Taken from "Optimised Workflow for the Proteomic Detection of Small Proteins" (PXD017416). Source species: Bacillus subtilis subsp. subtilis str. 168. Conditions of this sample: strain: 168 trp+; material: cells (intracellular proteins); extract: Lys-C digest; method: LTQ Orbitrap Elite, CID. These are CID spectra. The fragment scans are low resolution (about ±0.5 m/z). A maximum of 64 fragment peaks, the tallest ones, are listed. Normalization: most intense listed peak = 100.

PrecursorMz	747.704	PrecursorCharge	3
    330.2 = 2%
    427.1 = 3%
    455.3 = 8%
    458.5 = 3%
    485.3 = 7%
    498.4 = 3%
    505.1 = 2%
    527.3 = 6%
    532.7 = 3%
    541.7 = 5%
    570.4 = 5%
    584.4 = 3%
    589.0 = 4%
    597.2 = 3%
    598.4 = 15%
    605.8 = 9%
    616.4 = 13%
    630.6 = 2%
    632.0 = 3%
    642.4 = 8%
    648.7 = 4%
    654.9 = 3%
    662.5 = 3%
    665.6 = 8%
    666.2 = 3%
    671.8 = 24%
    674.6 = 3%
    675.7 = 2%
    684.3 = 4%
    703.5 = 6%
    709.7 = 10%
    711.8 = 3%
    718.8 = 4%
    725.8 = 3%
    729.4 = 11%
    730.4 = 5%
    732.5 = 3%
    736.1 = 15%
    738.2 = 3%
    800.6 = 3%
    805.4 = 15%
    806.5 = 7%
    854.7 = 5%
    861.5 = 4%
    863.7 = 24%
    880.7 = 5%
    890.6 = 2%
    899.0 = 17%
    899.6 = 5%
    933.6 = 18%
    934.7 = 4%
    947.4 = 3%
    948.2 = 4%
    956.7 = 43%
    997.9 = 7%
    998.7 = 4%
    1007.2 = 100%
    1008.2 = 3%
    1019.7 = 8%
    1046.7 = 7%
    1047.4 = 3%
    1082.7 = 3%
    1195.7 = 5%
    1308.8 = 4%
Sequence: DLTDANMLAHLLQYDSVHGK [high, 99%]
Bond coverage: 12 of 19
Source protein: Glyceraldehyde-3-phosphate dehydrogenase 1 (gapA, P09124)
Location: 34-53
Neutral mass: 2240.090 Da
Peptide ends: one end was not made by the enzyme
Fragment annotation: 330.2: b3 | 527.3: y5 | 598.4: b11^2 | 642.4: y6 | 654.9: b12^2 | 671.8: y18^3 | 684.3: y12^2 | 709.7: y19^3 | 800.6: b14^2 | 805.4: y7 | 863.7: y15^2 | 899.0: y16^2 | 933.6: y8 | 934.7: y8 M+1 | 956.7: y17^2 | 1007.2: y18^2 | 1019.7: b18^2 | 1046.7: y9 | 1195.7: b11 | 1308.8: b12